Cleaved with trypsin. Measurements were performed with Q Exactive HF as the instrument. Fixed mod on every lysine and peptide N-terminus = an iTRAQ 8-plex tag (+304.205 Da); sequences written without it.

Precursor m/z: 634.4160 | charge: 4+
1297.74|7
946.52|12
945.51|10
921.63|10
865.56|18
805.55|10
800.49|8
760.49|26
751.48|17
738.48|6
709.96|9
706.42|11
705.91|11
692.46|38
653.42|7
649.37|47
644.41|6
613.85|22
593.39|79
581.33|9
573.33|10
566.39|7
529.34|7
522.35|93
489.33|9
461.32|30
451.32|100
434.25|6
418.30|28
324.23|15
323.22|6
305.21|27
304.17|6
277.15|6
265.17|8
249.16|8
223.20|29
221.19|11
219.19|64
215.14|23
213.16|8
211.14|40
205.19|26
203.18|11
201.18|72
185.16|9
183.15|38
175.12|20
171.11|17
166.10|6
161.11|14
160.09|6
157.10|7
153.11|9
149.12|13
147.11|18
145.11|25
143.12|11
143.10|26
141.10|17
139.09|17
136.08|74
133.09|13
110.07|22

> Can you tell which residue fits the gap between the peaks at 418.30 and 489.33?
Here the gap is 71.03, a match for alanine (A) with its residue mass of 71.04.

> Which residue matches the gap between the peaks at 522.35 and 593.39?
That is a gap of 71.04, so it matches alanine (A) (residue mass 71.04).

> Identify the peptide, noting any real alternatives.
1) LAKPLSSLTPLIVAAK - 0.99

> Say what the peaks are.
y1 at 451.32, y2 at 522.35, y3 at 593.39, y4 at 692.46, b3 2+ at 461.32, b1 at 418.30, cleaved tag at 305.21, b9 2+ at 760.49, b11 2+ at 865.56, b9-H2O 2+ at 751.48, PLI internal at 324.23, y5 at 805.55, b3 at 921.63, b8 2+ at 709.96, b2 at 489.33, b7 2+ at 653.42, b5 2+ at 566.39, b7-H2O 2+ at 644.41